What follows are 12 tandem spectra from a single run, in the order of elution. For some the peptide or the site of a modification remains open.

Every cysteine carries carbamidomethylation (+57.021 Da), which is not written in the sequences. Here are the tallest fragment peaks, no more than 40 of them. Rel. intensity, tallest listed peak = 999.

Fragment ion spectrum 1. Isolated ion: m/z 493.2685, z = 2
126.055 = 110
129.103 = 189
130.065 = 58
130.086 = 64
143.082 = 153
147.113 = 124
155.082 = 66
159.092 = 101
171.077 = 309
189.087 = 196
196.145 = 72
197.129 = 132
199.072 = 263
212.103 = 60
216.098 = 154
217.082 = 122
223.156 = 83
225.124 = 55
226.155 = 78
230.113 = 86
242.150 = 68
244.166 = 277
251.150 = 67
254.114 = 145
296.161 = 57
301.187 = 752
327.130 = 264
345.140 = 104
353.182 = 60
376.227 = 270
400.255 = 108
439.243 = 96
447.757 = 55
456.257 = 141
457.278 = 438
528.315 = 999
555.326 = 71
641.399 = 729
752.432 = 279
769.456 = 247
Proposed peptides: {"N(+0.98)TQLAGVGPK": "98%"}
Explained intensity: 72%; Measured neutral mass: 984.522 Da
Fragment matches: 147.113: y1, 244.166: y2, 301.187: y3, 400.255: y4, 457.278: y5, 528.315: y6, 641.399: y7, 769.456: y8, 217.082: b2, 345.140: b3, 129.103: y1-H2O, 130.086: y1-NH3, 226.155: y2-H2O, 752.432: y8-NH3, 199.072: b2-H2O, 327.130: b3-H2O, 189.087: a2, 155.082: int GP, 212.103: int TQ-H2O, 230.113: int TQ, 242.150: int QL

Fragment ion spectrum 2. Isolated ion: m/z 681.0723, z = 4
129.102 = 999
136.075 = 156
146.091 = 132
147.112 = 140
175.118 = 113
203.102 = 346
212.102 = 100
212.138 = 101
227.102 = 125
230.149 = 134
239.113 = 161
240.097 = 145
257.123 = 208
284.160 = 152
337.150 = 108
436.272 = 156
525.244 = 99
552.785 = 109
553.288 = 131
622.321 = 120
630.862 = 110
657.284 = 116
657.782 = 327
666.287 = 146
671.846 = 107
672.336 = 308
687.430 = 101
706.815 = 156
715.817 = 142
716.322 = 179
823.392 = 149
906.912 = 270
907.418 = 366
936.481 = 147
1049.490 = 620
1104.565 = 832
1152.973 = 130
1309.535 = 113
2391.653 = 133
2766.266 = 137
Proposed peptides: {"KYIGDHPDCSGTVIQPEYNTSNPK as its M+1 isotope": "60%"}
Measured neutral mass: 2720.260 Da (M+1 peak)
Fragment matches: 147.112: y1, 823.392: y7, 1049.490: y9, 525.244: y9²⁺, 666.287: b12²⁺, 715.817: b13²⁺, 129.102: y1-H2O, 657.284: b12-H2O²⁺, 657.782: b12-NH3²⁺, 706.815: b13-H2O²⁺, 907.418: precursor³⁺, 136.075: imm(Y), 716.322: b13²⁺ 13C

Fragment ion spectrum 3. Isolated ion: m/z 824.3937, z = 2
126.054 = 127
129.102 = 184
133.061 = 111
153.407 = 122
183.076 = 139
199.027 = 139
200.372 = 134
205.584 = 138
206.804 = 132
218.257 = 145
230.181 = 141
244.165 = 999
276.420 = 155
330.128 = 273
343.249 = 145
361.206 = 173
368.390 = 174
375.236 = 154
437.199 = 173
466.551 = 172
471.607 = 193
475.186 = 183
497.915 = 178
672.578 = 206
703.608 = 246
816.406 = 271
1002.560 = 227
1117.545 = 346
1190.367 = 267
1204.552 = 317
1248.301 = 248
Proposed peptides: {"EAELSATESQDEIPK as its M+1 isotope": "90%"}
Explained intensity: 33%; Measured neutral mass: 1646.773 Da (M+1 peak)
Fragment matches: 244.165: y2, 816.406: y7, 1204.552: y11, 330.128: b3, 129.102: y1-H2O, 183.076: b2-H2O

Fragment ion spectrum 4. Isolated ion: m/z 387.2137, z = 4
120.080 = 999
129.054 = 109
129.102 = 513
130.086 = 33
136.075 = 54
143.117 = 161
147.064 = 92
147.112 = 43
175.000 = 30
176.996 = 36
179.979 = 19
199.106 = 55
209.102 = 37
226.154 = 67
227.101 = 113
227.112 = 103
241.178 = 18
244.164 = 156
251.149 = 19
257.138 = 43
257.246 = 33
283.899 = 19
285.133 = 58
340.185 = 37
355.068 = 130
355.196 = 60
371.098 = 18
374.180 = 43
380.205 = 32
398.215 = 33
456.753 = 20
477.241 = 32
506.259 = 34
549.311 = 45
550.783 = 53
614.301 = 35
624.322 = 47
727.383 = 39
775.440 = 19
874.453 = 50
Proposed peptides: {"FGIKPEIHHIFHA": "90%"}
Explained intensity: 43%; Measured neutral mass: 1544.826 Da
Fragment matches: 227.112: y2, 374.180: y3, 624.322: y5, 550.783: y9²⁺, 209.102: y2-H2O, 340.185: int PEI, 355.196: int KPE, 398.215: int HIF, 477.241: int PEIH, 614.301: int PEIHH, 727.383: int PEIHHI, 120.080: imm(F)

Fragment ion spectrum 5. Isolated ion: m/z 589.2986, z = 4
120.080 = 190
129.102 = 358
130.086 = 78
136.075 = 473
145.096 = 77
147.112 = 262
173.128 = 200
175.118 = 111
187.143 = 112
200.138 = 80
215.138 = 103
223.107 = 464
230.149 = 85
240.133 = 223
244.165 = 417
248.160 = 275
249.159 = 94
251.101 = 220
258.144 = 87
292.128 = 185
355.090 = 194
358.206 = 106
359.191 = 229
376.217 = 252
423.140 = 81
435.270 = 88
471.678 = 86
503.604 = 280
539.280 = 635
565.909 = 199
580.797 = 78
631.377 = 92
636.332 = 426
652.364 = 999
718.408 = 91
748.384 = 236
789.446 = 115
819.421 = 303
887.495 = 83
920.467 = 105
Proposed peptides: {"GSITAAEDKHEFSQSIIYQTK as its M+1 isotope": "90%"}
Explained intensity: 53%; Measured neutral mass: 2353.165 Da (M+1 peak)
Fragment matches: 147.112: y1, 248.160: y2, 376.217: y3, 539.280: y4, 652.364: y5, 258.144: b3, 359.191: b4, 129.102: y1-H2O, 130.086: y1-NH3, 358.206: y3-H2O, 240.133: b3-H2O, 230.149: a3, 187.143: int IT-CO, 215.138: int IT, 292.128: int YQ, 120.080: imm(F), 136.075: imm(Y)

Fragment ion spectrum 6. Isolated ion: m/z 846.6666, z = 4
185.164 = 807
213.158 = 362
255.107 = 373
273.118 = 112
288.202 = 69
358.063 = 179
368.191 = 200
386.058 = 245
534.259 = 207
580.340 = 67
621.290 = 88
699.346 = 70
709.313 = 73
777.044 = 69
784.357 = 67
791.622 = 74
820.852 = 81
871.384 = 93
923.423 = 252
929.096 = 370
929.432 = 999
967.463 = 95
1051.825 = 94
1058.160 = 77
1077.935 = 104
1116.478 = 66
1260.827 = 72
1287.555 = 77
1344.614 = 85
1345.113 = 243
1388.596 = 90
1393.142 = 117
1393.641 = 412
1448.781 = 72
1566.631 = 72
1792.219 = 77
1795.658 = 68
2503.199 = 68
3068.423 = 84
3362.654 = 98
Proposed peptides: {"LVNGTLPPSLHVSSNLNHNTGNSSASYSGSQSR as its M+1 isotope": "70%", "LVNGTLPPSLHVSSNLNHN(+0.98)TGNSSASYSGSQSR": "10%"}
The 1 Da shift has two readings: isotope or deamidation.
Measured neutral mass: 3382.637 Da (M+1 peak)
Fragment matches, taking the likeliest candidate: 534.259: y5, 621.290: y6, 784.357: y7, 871.384: y8, 1116.478: y11, 1287.555: y13, 1388.596: y14, 1344.614: y26²⁺, 1393.142: y27²⁺, 929.096: y27³⁺, 213.158: b2, 580.340: b6-H2O, 185.164: a2, 255.107: int NGT-H2O, 273.118: int NGT, 929.432: y27³⁺ 13C, 1345.113: y26²⁺ 13C, 1393.641: y27²⁺ 13C

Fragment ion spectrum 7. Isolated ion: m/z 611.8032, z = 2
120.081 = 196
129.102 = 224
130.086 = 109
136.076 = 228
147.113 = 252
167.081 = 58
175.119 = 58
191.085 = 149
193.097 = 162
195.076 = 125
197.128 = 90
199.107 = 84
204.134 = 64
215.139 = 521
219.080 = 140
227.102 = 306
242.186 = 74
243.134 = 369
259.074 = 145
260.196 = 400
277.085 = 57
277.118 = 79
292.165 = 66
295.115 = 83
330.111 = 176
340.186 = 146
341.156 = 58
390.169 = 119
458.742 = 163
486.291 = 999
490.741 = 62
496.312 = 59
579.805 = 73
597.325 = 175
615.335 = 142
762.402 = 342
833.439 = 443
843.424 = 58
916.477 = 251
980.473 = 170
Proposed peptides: {"LEM(+15.99)AFEPEIK": "99%"}
Explained intensity: 83%; Measured neutral mass: 1221.592 Da
Fragment matches: 147.113: y1, 260.196: y2, 486.291: y4, 615.335: y5, 762.402: y6, 833.439: y7, 980.473: y8, 490.741: y8²⁺, 243.134: b2, 390.169: b3, 129.102: y1-H2O, 130.086: y1-NH3, 242.186: y2-H2O, 597.325: y5-H2O, 916.477: y8-CH4SO, 458.742: y8-CH4SO²⁺, 215.139: a2, 579.805: precursor-CH4SO²⁺, 191.085: int M(+15.99)A-CO, 199.107: int EP-CO, 219.080: int M(+15.99)A, 227.102: int EP, 259.074: int EM(+15.99)-H2O, 277.085: int EM(+15.99), 277.118: int FE, 340.186: int PEI, 120.081: imm(F)

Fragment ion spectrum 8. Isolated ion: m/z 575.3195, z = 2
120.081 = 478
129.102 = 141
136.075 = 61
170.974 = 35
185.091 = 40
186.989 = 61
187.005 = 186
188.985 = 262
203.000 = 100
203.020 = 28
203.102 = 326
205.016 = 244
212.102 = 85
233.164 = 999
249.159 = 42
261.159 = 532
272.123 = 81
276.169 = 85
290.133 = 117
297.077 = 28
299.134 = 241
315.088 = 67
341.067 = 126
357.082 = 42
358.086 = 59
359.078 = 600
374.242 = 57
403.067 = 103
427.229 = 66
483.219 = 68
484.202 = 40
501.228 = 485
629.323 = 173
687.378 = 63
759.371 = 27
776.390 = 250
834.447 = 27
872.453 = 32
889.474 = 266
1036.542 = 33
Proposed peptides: {"LFIFKPNSPS": "99%"}
Explained intensity: 66%; Measured neutral mass: 1148.624 Da
Fragment matches: 203.102: y2, 290.133: y3, 501.228: y5, 629.323: y6, 776.390: y7, 889.474: y8, 1036.542: y9, 261.159: b2, 374.242: b3, 185.091: y2-H2O, 272.123: y3-H2O, 483.219: y5-H2O, 484.202: y5-NH3, 759.371: y7-NH3, 872.453: y8-NH3, 233.164: a2, 212.102: int PN, 276.169: int FK, 299.134: int PNS, 427.229: int KPNS, 120.081: imm(F)

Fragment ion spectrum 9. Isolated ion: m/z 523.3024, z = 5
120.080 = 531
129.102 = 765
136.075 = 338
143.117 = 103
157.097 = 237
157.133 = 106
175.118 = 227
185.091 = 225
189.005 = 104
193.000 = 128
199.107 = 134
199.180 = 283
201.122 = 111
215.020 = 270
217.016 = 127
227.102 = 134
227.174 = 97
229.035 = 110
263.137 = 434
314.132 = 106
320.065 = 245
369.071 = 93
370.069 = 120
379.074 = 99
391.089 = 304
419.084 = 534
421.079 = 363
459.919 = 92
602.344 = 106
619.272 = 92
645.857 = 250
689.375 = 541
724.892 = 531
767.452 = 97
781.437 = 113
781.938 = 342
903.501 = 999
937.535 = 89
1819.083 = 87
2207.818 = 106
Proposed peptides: {"SPEPIKATLILASSTAKPKENLFR as its M+1 isotope": "90%"}
Explained intensity: 52%; Measured neutral mass: 2611.476 Da (M+1 peak)
Fragment matches: 175.118: y1, 903.501: y7, 602.344: y10²⁺, 645.857: y11²⁺, 689.375: y12²⁺, 459.919: y12³⁺, 724.892: y13²⁺, 781.437: y14²⁺, 185.091: b2, 314.132: b3, 937.535: b9, 781.938: b16-H2O²⁺, 157.097: a2, 199.107: int PE-CO, 199.180: int LI-CO, 227.102: int PE, 227.174: int LI, 120.080: imm(F)

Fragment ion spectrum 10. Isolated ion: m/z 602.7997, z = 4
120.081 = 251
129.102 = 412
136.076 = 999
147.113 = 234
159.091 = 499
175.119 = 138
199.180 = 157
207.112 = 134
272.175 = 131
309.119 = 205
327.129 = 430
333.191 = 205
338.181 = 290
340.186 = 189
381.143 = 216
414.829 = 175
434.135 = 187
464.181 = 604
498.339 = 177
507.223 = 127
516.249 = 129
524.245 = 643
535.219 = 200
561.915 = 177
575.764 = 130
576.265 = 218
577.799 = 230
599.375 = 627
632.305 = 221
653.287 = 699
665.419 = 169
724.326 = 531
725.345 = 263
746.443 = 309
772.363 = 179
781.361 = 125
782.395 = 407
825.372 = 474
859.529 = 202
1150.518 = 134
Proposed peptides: {"ILECLSIEWIACHPNTHWK as its M+1 isotope": "90%"}
Explained intensity: 25%; Measured neutral mass: 2407.170 Da (M+1 peak)
Fragment matches: 147.113: y1, 333.191: y2, 782.395: y6, 1150.518: y9, 575.764: y9²⁺, 632.305: y10²⁺, 725.345: y11²⁺, 516.249: b4, 129.102: y1-H2O, 199.180: a2, 159.091: imm(W), 576.265: y9²⁺ 13C

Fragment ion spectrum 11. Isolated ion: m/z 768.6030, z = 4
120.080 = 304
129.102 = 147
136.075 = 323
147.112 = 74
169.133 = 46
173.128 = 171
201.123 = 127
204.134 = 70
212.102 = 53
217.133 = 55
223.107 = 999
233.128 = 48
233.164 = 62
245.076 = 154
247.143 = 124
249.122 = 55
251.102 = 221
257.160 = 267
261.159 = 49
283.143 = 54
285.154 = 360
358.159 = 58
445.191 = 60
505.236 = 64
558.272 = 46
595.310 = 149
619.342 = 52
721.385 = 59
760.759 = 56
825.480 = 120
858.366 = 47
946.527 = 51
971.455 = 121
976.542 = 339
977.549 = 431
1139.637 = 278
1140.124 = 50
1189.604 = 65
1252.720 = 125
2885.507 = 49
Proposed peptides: {"SYGGPFTNNEKPVQAACMFLDTHWDGK as its M+1 isotope": "60%"}
Measured neutral mass: 3070.383 Da (M+1 peak)
Fragment matches: 147.112: y1, 204.134: y2, 505.236: y4, 858.366: y7, 971.455: y8, 251.102: b2, 129.102: y1-H2O, 223.107: a2, 212.102: int GGP, 120.080: imm(F), 136.075: imm(Y)

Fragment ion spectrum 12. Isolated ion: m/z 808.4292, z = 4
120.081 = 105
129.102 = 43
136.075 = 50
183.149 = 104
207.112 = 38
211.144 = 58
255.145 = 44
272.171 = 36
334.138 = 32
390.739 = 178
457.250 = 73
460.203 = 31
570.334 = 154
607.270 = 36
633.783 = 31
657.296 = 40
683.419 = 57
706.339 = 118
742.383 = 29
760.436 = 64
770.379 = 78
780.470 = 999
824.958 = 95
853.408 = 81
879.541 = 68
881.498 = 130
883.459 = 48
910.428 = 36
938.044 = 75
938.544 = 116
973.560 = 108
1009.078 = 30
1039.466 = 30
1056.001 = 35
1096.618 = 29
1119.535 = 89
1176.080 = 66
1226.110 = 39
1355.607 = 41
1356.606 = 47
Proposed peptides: {"KSEDFVFGESSAALLENREQIVPILNAPR as its M+1 isotope": "99%"}
Explained intensity: 88%; Measured neutral mass: 3229.688 Da (M+1 peak)
Fragment matches: 272.171: y2, 457.250: y4, 570.334: y5, 683.419: y6, 780.470: y7, 390.739: y7²⁺, 879.541: y8, 760.436: y13²⁺, 824.958: y14²⁺, 881.498: y15²⁺, 938.044: y16²⁺, 973.560: y17²⁺, 1009.078: y18²⁺, 460.203: b4, 607.270: b5, 706.339: b6, 853.408: b7, 910.428: b8, 1039.466: b9, 1355.607: b13, 1119.535: b20²⁺, 1176.080: b21²⁺, 255.145: y2-NH3, 633.783: b12-H2O²⁺, 183.149: int PI-CO, 211.144: int PI, 334.138: int FGE, 120.081: imm(F), 938.544: y16²⁺ 13C, 1356.606: b13 13C

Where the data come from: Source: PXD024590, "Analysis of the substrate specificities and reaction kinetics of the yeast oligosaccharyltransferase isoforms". Sample from Saccharomyces cerevisiae. The study compares the two isoforms of the yeast oligosaccharyltransferase complex, containing either Ost3p or Ost6p, purified from engineered strains that express only one isoform. Mass spectrometry of the purified complexes measured glycosylation site occupancy (after EndoH treatment) and site-specific glycan profiles on the complex glycoproteins Stt3p, Wbp1p and Ost1p. Kinetic assays with synthetic peptides and lipid-linked oligosaccharides were done separately by UPLC. Experimental condition: strain: BY4742 derivative; material: purified oligosaccharyltransferase complex; genotype: OST3 complex only (ost6 deletion, OST3 overexpression, OST4-1D4 tag); extract: tryptic peptides, EndoH deglycosylated. Proteolysis was carried out with trypsin. Instrument used: Q Exactive. Fragmentation used: HCD.